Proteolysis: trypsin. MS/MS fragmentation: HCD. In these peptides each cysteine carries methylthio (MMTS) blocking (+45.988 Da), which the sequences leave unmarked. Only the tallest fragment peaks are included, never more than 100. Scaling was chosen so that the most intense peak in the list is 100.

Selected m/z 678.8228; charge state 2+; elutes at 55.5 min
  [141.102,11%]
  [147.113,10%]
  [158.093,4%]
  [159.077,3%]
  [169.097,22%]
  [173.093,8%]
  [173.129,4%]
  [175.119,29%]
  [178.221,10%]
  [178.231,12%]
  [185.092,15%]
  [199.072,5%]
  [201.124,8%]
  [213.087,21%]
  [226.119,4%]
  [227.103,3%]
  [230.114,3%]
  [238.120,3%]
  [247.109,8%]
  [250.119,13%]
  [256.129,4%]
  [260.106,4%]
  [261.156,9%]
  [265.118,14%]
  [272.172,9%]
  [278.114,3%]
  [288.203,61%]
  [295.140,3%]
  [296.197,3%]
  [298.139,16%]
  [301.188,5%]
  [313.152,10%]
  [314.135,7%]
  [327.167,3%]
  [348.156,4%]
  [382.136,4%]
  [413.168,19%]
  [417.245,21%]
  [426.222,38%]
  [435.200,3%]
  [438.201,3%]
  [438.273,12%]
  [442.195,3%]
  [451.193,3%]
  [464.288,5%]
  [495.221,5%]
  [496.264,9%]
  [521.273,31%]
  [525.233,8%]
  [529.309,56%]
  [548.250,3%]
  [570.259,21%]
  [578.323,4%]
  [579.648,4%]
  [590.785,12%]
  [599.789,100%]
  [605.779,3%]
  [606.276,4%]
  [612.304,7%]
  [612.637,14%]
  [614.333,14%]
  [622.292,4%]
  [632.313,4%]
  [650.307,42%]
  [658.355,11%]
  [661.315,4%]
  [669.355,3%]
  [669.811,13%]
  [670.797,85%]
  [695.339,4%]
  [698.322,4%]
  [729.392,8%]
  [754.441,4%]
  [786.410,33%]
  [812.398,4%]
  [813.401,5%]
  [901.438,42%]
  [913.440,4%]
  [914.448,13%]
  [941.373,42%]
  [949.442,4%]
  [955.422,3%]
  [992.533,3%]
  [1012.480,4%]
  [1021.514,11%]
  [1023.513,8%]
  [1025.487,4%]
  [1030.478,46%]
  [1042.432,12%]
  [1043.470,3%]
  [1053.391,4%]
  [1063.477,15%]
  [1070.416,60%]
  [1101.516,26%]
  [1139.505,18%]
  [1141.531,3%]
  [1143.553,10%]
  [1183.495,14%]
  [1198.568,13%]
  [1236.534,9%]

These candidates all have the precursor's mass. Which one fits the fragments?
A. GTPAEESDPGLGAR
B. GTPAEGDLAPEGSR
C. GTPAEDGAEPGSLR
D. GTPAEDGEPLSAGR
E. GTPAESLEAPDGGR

It is C, GTPAEDGAEPGSLR. Count the b and y ions that match: 11 for A, 11 for B, 15 for C, 12 for D and 10 for E.

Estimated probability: 99%
Identified fragments: {"158.093": "y1-NH3", "159.077": "b2", "175.119": "y1", "238.120": "b3-H2O", "256.129": "b3", "288.203": "y2", "298.139": "internal PAE", "327.167": "b4", "413.168": "internal PAED", "438.201": "b5-H2O", "529.309": "y5", "590.785": "y12-H2O 2+", "599.789": "y12 2+", "650.307": "y13 2+", "658.355": "y6", "669.811": "p-H2O 2+", "729.392": "y7", "786.410": "y8", "901.438": "y9", "1030.478": "y10", "1101.516": "y11", "1198.568": "y12"}